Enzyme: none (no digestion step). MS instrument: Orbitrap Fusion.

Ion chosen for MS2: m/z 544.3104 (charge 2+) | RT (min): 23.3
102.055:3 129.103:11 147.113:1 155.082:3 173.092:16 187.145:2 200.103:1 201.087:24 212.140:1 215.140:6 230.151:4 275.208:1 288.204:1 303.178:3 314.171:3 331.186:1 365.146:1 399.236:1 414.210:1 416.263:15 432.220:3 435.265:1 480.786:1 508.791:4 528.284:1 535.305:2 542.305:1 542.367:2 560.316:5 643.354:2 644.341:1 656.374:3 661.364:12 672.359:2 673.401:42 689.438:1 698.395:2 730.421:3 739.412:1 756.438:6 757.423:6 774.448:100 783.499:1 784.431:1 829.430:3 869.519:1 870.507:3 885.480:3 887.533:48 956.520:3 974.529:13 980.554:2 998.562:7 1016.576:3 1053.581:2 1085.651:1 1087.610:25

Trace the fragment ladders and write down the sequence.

The precursor m/z of 544.3104 at charge 2+ translates to a neutral mass of 1086.606 Da.

With water plus a proton (19.018) as the starting point, the y ladder from the C-terminus reads:
y2 288.204: +269.186 = a gap that fits L/I + R (order open)
y3 416.263: +128.059 = Q
y5 673.401: +257.138 = a gap that fits E + K, or R + T (order open)
y6 774.448: +101.047 = T
y7 887.533: +113.085 = L/I
y8 1016.576: +129.043 = E
Final y -> MH+: 71.04 = A

The b-ion series, read from the N-terminus, with a start of 1.007 (one proton):
b2 201.087: +200.080 = a gap that fits A + E, or C + P (order open)
b3 314.171: +113.084 = L/I
b ion 672.359: +358.188 = residues not identified by this step
b ion 956.520: +284.161 = a gap that fits Q + R (order open)
MH+ - H2O - last b ion: 113.08 = L/I

Given the precursor mass, the b ion at 956.520 and the y ion at 288.204 break bonds that are 156.10 apart: R

Partial sequence: AELT{257.138}QRL. I and L are not distinguished.

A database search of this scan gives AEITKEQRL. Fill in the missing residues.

KE accounts for the 257.138 gap (calc. 257.138).
Peptide mass: 1086.603 Da (calculated).

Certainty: firm
Assignments: 102.055 immonium E, 173.092 a2, 187.145 int IT-CO, 201.087 b2, 212.140 int TK-H2O, 215.140 int IT, 230.151 int TK, 288.204 y2, 314.171 b3, 399.236 y3-NH3, 414.210 int EQR, 416.263 y3, 435.265 y7-H2O^2+, 508.791 y8^2+, 528.284 y4-NH3, 535.305 precursor-H2O^2+, 542.305 int KEQR, 656.374 y5-NH3, 672.359 b6, 673.401 y5, 756.438 y6-H2O, 757.423 y6-NH3, 774.448 y6, 869.519 y7-H2O, 870.507 y7-NH3, 887.533 y7, 956.520 b8, 998.562 y8-H2O, 1016.576 y8, 1087.610 precursor